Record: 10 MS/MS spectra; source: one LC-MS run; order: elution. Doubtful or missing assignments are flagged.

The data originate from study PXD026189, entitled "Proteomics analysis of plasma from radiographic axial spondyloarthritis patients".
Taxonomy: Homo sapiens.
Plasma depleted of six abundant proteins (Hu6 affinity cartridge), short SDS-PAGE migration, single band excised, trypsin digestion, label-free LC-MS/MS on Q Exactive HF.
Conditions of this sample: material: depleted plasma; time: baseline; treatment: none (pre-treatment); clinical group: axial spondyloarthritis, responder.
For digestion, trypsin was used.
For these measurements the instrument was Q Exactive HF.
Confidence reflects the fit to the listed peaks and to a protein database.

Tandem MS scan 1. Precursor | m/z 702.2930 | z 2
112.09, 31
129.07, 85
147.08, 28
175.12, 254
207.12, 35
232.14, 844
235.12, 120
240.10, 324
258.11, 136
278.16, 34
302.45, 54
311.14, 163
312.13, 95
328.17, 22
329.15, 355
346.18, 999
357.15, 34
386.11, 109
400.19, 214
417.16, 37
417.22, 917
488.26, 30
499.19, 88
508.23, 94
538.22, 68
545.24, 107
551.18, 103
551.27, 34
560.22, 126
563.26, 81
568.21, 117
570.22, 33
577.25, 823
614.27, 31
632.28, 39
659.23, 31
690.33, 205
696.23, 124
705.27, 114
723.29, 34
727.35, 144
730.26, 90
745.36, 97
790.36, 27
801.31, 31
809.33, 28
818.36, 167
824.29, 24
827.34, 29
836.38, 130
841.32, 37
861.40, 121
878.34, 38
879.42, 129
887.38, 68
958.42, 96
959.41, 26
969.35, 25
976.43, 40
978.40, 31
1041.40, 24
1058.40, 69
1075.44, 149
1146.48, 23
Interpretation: EQAPHC(triox)IC(cam)ANGR
Posterior probability: 90%
Observed mass: 1402.571 Da
Fragment annotation:
* 112.09 = imm(R-NH3)
* 175.12 = y1
* 207.12 = int. PH-CO
* 232.14 = y2
* 235.12 = int. PH
* 240.10 = b2-H2O
* 258.11 = b2
* 311.14 = b3-H2O
* 328.17 = y3-H2O
* 329.15 = y3-NH3
* 346.18 = y3
* 386.11 = int. PHC(triox)
* 400.19 = y4-NH3
* 417.22 = y4
* 499.19 = int. PHC(triox)I
* 538.22 = y9++
* 545.24 = b5-H2O
* 560.22 = y5-NH3
* 563.26 = b5
* 577.25 = y5
* 659.23 = int. PHC(triox)IC(cam)
* 690.33 = y6
* 696.23 = b6-H2O
* 730.26 = int. PHC(triox)IC(cam)A
* 809.33 = b7-H2O
* 824.29 = y7-NH3
* 827.34 = b7
* 841.32 = y7
* 969.35 = b8-H2O
* 978.40 = y8
* 1058.40 = b9
* 1075.44 = y9
* 1146.48 = y10

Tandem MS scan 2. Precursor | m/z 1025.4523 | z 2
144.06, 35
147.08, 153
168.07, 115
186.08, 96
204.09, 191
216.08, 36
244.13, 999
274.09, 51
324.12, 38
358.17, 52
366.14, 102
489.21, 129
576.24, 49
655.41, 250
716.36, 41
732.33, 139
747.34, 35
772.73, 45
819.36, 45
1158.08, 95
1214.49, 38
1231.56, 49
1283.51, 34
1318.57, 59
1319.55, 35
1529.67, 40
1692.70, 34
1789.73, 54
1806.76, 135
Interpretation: FNKNNEGTYYSPNYNPQ
Posterior probability: 90%
Observed mass: 2048.890 Da
Fragment annotation:
* 147.08 = y1
* 244.13 = y2
* 358.17 = y3
* 489.21 = int. PNYN
* 732.33 = y6
* 747.34 = b6
* 819.36 = y7
* 1318.57 = b11
* 1529.67 = b13
* 1692.70 = b14
* 1789.73 = b15-NH3
* 1806.76 = b15

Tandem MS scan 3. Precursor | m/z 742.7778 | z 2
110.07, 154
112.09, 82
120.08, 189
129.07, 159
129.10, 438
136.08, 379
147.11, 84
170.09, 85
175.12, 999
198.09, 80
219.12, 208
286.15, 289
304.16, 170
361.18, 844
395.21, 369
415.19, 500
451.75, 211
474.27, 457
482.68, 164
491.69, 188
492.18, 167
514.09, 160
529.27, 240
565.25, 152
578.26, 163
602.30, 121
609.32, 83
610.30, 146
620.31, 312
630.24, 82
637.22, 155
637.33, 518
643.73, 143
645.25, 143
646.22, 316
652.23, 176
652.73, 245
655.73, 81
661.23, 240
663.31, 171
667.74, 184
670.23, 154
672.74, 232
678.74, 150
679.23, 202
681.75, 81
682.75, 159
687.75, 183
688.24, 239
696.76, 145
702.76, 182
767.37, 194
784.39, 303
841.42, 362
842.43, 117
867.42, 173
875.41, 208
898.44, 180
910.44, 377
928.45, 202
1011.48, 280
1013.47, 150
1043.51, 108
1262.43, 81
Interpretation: QSEDSTFYLGER with an iron(III) ion in place of three protons (+52.911 Da); the site is not settled
Posterior probability: 90%
Observed mass: 1483.541 Da
Fragment annotation:
* 112.09 = imm(R-NH3)
* 120.08 = imm(F)
* 136.08 = imm(Y)
* 175.12 = y1
* 198.09 = b2-H2O
* 286.15 = y2-H2O
* 304.16 = y2
* 361.18 = y3
* 474.27 = y4
* 620.31 = y5-NH3
* 637.33 = y5
* 670.23 = y11-NH3++
* 678.74 = y11++
* 767.37 = y6-NH3
* 784.39 = y6

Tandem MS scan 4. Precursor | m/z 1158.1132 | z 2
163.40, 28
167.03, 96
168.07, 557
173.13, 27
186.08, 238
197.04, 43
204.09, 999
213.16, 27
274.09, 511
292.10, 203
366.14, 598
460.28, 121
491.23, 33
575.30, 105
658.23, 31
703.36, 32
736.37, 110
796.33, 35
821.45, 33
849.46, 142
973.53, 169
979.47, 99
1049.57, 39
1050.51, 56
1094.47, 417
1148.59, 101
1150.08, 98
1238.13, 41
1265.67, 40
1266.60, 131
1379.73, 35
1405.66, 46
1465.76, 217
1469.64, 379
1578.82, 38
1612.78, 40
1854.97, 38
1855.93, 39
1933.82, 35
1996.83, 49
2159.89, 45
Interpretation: LVNGQSHISLSKAEFQDALEK with an M+1 precursor
Posterior probability: 90%
Observed mass: 2314.212 Da (M+1 peak)
Fragment annotation:
* 213.16 = b2
* 460.28 = y4
* 575.30 = y5
* 703.36 = y6
* 736.37 = b7
* 849.46 = b8
* 979.47 = y8
* 1049.57 = b10
* 1050.51 = y9
* 1148.59 = precursor-H2O++
* 1465.76 = y13
* 1578.82 = y14
* 1854.97 = b17

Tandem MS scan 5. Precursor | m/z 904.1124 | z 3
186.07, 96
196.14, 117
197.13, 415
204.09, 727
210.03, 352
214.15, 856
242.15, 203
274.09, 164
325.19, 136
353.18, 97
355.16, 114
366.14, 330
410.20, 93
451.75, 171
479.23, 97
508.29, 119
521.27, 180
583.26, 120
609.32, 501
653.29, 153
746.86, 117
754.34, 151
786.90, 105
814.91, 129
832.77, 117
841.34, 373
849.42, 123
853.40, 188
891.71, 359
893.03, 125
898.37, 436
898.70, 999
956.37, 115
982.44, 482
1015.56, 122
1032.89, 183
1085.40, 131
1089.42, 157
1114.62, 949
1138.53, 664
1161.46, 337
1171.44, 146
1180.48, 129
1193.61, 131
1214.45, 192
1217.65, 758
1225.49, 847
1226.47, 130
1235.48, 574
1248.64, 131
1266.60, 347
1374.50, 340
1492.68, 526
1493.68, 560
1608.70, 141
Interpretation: HRQGPVNLLSDPEQGVEVTGQ(deam)YER with an M+1 precursor
Posterior probability: 90%
Observed mass: 2709.315 Da (M+1 peak)
Fragment annotation:
* 355.16 = int. PEQ
* 451.75 = b8++
* 508.29 = b9++
* 609.32 = b11++
* 653.29 = y5
* 746.86 = y13++
* 754.34 = y6
* 814.91 = b15++
* 853.40 = y7
* 982.44 = y8
* 1015.56 = b9
* 1138.53 = y10
* 1217.65 = b11
* 1266.60 = y11
* 1492.68 = y13
* 1493.68 = y13 isotope

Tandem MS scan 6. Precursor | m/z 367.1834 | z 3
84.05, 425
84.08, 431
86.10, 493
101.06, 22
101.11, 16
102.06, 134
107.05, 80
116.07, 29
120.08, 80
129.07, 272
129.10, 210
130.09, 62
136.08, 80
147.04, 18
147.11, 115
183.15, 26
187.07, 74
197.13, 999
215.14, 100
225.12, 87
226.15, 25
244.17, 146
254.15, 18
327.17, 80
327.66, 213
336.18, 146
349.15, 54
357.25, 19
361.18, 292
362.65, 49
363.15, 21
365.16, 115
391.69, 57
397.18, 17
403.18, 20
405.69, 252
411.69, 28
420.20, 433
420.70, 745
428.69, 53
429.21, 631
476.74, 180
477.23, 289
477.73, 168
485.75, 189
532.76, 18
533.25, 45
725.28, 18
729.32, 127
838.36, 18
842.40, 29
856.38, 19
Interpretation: EIGELYLPK with a calcium ion in place of two protons (+37.947 Da); the site is not settled
Posterior probability: 90%
Observed mass: 1098.528 Da
Fragment annotation:
* 84.05 = imm(E-H2O)
* 84.08 = imm(K-NH3)
* 86.10 = imm(L/I)
* 101.11 = imm(K)
* 102.06 = a1
* 129.10 = y1-H2O
* 130.09 = y1-NH3
* 136.08 = imm(Y)
* 147.11 = y1
* 215.14 = a2
* 225.12 = b2-H2O
* 226.15 = y2-H2O
* 244.17 = y2
* 357.25 = y3
* 361.18 = precursor-H2O+++
* 391.69 = y6-H2O++
* 420.20 = y7-H2O++
* 420.70 = y7-NH3++
* 429.21 = y7++
* 476.74 = y8-H2O++
* 477.23 = y8-NH3++
* 485.75 = y8++
* 725.28 = b6-H2O
* 838.36 = b7-H2O
* 856.38 = b7

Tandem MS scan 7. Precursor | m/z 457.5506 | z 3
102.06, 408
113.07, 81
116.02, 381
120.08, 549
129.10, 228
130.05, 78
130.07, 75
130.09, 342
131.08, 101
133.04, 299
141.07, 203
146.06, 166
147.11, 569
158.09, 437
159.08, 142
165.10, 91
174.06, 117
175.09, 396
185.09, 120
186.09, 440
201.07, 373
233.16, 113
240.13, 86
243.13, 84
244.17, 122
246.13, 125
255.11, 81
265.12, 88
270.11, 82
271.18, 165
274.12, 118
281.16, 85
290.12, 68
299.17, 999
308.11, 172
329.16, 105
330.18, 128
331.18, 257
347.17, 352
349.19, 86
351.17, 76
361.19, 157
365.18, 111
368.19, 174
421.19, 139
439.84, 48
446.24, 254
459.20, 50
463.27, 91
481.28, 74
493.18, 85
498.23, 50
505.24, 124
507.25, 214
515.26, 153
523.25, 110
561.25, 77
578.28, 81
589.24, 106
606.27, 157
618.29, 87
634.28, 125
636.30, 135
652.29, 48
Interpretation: NALFC(cam)LESAW(diox)K
Posterior probability: 90%
Observed mass: 1369.630 Da
Fragment annotation:
* 102.06 = imm(E)
* 120.08 = imm(F)
* 129.10 = y1-H2O
* 130.09 = y1-NH3
* 133.04 = imm(C(cam))
* 147.11 = y1
* 158.09 = a2
* 186.09 = b2
* 271.18 = a3
* 281.16 = b3-H2O
* 299.17 = b3
* 347.17 = y2-H2O
* 365.18 = y2
* 421.19 = int. LFC(cam)
* 446.24 = b4
* 505.24 = y4-H2O
* 523.25 = y4
* 578.28 = a5
* 589.24 = b5-NH3
* 606.27 = b5
* 634.28 = y5-H2O
* 652.29 = y5

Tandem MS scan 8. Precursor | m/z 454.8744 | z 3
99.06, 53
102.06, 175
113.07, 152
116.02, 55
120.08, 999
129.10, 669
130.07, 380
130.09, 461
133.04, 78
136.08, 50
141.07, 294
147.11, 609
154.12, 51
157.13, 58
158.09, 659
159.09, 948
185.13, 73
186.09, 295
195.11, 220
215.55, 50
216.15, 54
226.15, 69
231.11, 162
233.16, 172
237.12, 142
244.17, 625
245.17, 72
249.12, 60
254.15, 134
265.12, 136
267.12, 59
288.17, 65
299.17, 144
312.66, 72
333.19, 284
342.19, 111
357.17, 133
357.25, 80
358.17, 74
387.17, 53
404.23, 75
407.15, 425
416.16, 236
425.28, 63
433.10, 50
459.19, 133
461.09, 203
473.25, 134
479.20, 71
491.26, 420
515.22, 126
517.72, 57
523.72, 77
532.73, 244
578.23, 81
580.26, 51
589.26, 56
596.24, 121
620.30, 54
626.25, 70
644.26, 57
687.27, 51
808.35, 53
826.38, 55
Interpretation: NALFC(cam)LESAWK, carrying an aluminium ion in place of three protons (+23.958 Da) at an undetermined site
Posterior probability: 90%
Observed mass: 1361.601 Da
Fragment annotation:
* 120.08 = imm(F)
* 129.10 = y1-H2O
* 130.09 = y1-NH3
* 133.04 = imm(C(cam))
* 147.11 = y1
* 157.13 = int. AL-CO
* 158.09 = a2
* 159.09 = imm(W)
* 185.13 = int. AL
* 186.09 = b2
* 299.17 = b3
* 333.19 = y2
* 404.23 = y3
* 459.19 = y7++
* 473.25 = y4-H2O
* 491.26 = y4
* 523.72 = y8-H2O++
* 532.73 = y8++
* 580.26 = y9-H2O++
* 589.26 = y9++
* 626.25 = y5-H2O
* 644.26 = y5

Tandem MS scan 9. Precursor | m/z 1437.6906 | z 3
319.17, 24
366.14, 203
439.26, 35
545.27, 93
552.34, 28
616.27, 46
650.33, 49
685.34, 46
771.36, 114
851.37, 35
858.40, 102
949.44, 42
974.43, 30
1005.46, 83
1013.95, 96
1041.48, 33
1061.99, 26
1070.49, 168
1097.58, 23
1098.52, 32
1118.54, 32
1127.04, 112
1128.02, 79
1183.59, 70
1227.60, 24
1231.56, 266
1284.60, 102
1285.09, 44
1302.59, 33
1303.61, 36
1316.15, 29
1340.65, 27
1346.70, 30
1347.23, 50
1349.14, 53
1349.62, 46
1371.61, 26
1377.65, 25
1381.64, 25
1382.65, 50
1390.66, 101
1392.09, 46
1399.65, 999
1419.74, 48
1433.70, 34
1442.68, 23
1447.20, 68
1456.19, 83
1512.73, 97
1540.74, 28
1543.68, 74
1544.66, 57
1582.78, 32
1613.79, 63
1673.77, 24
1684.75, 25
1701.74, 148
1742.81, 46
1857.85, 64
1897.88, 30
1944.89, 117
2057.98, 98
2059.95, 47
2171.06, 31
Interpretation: YRLHDNQNGWSGDSAPVELILSDETLPAPEFSPEPESGR with an M+1 precursor
Posterior probability: 99%
Observed mass: 4310.050 Da (M+1 peak)
Fragment annotation:
* 319.17 = y3
* 439.26 = int. PVEL
* 545.27 = y5
* 552.34 = int. PVELI
* 616.27 = y11++
* 685.34 = b5
* 771.36 = y7
* 851.37 = b15++
* 858.40 = y8
* 949.44 = b17++
* 1005.46 = y9
* 1013.95 = b18++
* 1041.48 = b8
* 1061.99 = b19-NH3++
* 1070.49 = b19++
* 1098.52 = b9
* 1118.54 = b20-NH3++
* 1127.04 = b20++
* 1183.59 = b21++
* 1231.56 = y11
* 1284.60 = b10
* 1302.59 = y12
* 1303.61 = y12 isotope
* 1340.65 = y25++
* 1349.14 = b24++
* 1371.61 = b11
* 1381.64 = y13-H2O
* 1382.65 = y13-NH3
* 1390.66 = b25-H2O++
* 1399.65 = y13
* 1447.20 = b26-H2O++
* 1456.19 = b26++
* 1512.73 = y14
* 1543.68 = b13
* 1613.79 = y15
* 1701.74 = b15
* 1742.81 = y16
* 1857.85 = y17
* 1897.88 = b17
* 1944.89 = y18
* 2057.98 = y19
* 2059.95 = b38-NH3++
* 2171.06 = y20

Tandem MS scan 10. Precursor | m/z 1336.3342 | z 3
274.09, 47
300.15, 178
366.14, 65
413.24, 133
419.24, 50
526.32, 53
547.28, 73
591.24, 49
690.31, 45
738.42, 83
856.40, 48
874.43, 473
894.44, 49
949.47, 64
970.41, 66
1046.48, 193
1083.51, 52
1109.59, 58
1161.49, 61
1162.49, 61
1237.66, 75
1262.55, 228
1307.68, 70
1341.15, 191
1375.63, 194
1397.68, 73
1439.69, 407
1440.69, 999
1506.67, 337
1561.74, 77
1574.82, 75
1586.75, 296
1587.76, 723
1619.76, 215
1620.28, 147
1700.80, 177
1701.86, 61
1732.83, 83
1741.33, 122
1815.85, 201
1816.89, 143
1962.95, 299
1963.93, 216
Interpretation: GIEILN(deam)QVQESLPELSNHASILIMLTDGDPTEGVTDR with an M+1 precursor
Posterior probability: 30%
Next best: GIEILNQVQ(deam)ESLPELSN(deam)HASILIMLTDGDPTEGVTDR (prob. 20%); GIEILNQ(deam)VQ(deam)ESLPELSNHASILIMLTDGDPTEGVTDR (prob. 10%); GIEILN(deam)Q(deam)VQESLPELSNHASILIMLTDGDPTEGVTDR (prob. 10%)
Observed mass: 4005.981 Da (M+1 peak)
Fragment annotation, assuming the first:
* 300.15 = b3
* 413.24 = b4
* 526.32 = b5
* 547.28 = y5
* 874.43 = y8
* 1046.48 = y10
* 1161.49 = y11
* 1162.49 = y11 isotope
* 1262.55 = y12
* 1307.68 = b12-H2O
* 1341.15 = y25++
* 1375.63 = y13
* 1397.68 = y26++
* 1506.67 = y14
* 1619.76 = y15
* 1732.83 = y16